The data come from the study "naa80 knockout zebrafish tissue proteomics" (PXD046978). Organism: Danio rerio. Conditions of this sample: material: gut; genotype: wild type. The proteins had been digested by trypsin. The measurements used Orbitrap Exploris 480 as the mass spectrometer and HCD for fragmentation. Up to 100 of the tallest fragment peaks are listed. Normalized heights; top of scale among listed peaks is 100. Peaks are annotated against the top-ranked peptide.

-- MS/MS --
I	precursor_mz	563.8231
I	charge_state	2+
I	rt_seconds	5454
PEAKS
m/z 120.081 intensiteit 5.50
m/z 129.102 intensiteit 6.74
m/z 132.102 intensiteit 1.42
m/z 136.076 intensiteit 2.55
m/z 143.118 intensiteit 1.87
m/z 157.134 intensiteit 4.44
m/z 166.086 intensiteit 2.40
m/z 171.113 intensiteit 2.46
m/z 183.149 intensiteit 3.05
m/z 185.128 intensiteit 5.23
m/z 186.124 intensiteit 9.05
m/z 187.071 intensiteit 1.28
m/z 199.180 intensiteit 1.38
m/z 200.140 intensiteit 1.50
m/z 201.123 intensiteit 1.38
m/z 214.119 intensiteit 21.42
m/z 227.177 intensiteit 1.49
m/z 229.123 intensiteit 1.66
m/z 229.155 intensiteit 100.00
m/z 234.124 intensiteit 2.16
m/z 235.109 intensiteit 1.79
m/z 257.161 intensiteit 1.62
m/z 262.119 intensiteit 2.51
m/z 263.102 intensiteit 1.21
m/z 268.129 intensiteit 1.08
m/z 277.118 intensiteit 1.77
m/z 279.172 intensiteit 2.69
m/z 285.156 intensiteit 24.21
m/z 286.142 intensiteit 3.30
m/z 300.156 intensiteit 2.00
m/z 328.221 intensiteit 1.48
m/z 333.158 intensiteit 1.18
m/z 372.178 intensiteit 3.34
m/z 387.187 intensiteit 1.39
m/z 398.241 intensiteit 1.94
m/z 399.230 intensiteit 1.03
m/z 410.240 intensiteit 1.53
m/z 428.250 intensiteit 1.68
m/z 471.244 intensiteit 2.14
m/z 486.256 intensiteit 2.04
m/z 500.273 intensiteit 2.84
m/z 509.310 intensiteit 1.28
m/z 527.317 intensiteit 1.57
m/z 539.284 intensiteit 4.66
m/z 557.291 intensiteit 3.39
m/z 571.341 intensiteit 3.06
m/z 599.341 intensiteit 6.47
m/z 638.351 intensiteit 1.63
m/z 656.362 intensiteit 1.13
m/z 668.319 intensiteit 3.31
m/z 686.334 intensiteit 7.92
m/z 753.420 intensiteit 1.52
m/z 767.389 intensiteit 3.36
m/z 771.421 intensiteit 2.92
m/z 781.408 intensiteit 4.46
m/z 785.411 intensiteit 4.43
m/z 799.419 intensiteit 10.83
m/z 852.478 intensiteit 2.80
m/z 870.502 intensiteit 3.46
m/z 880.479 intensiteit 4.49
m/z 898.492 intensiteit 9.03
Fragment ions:
229.155  y2+
799.419  b7+
898.492  b8+
686.334  b6+
539.284  b5-H2O+
880.479  b8-H2O+
781.408  b7-H2O+
557.291  b5+
372.178  internal EEI
668.319  b6-H2O+
771.421  a7+
500.273  internal IKEE
171.113  internal GI
471.244  internal EEIV
300.156  b3+
143.118  internal GI-CO
428.250  b4+
410.240  b4-H2O+
328.221  y3+
132.102  y1+
387.187  internal KEE
187.071  b2+
What it could be: {"EGIKEEIVPL": "near certain"}
Modifications: none
Monoisotopic mass: 1125.6281 Da
Error: +3.1 ppm
Matched intensity: 54%
Backbone bonds with an ion: 8 of 9
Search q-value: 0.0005
From protein: Proteasome subunit beta type-1 (psmb1, Q6DRF3)
Residues: 225-234